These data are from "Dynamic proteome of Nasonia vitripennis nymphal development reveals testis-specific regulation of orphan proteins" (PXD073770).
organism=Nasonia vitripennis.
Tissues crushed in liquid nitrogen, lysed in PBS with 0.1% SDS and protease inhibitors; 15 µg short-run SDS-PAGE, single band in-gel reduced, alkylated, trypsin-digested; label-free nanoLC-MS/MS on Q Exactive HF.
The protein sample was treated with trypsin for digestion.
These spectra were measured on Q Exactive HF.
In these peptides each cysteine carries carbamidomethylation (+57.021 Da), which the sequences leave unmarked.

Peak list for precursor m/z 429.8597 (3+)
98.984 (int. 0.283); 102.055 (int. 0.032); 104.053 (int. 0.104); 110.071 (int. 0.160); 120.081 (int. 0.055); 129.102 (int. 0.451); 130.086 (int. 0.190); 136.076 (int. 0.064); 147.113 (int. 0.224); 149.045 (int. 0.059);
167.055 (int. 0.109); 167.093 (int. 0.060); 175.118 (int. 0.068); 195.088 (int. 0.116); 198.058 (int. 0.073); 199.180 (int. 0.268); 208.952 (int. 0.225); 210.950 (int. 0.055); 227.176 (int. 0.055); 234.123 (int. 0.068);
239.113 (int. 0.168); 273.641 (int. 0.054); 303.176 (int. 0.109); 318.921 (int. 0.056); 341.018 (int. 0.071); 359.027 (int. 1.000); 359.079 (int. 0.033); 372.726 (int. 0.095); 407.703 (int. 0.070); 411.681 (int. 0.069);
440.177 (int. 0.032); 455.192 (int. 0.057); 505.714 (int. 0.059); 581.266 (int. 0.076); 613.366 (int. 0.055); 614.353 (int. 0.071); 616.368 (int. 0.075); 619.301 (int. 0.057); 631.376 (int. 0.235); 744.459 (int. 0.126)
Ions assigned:
- 147.113: y1
- 440.177: y7(2+)
- 239.113: b2
- 273.641: b5(2+)
- 411.681: b7(2+)
- 505.714: b9(2+)
- 129.102: y1-H2O
- 130.086: y1-NH3
- 102.055: E immonium
- 104.053: M immonium
- 110.071: H immonium
Peptide call: THLGHEM[+15.9949]MGMK [0.85]; THLGHEMM[+15.9949]GMK [0.10]
Modifications: oxidation on M7; Calculated monoisotopic mass: 1286.5570 Da; Mass error: +0.2 ppm; Explained intensity: 29%; Protein match: Uncharacterized protein (A0A7M7TCF4); Position in protein: 197-207; Species: Nasonia vitripennis; Precursor neutral mass: 1286.557 Da; Order taken from the database: T1-H2, L3-G4, E6-M7, M8-G9